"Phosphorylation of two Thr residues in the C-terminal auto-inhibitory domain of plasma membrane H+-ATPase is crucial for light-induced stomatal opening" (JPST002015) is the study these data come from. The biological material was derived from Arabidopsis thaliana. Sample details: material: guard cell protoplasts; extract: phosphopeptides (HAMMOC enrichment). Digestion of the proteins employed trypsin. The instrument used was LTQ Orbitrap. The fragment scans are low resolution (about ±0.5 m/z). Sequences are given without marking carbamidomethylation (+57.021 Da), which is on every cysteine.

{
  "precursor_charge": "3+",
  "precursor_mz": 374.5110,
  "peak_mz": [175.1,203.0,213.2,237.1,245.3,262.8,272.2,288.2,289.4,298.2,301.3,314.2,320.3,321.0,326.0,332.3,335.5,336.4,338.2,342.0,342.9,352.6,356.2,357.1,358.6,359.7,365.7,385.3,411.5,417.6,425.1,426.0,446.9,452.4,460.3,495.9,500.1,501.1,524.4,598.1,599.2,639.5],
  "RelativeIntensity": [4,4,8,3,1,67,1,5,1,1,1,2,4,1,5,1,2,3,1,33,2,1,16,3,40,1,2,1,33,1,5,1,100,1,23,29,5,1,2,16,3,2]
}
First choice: MAS[Phospho]IDVHLR [near certain]
Modified residues: phosphorylation on S3
Calculated mass: 1120.5100 Da
Error: +1.0 ppm
Share of listed intensity explained: 75%
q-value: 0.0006
Peak annotations:
446.9: y(8)-H3PO4++
262.8: y(4)++
411.5: y(7)-H3PO4++
342.0: parent-H3PO4+++
495.9: y(8)++
460.3: y(7)++
598.1: b(5)
213.2: y(3)++
288.2: y(2)
500.1: b(5)-H3PO4
203.0: b(2)
320.3: y(5)++
639.5: y(5)
501.1: b(5)-H3PO4 isotope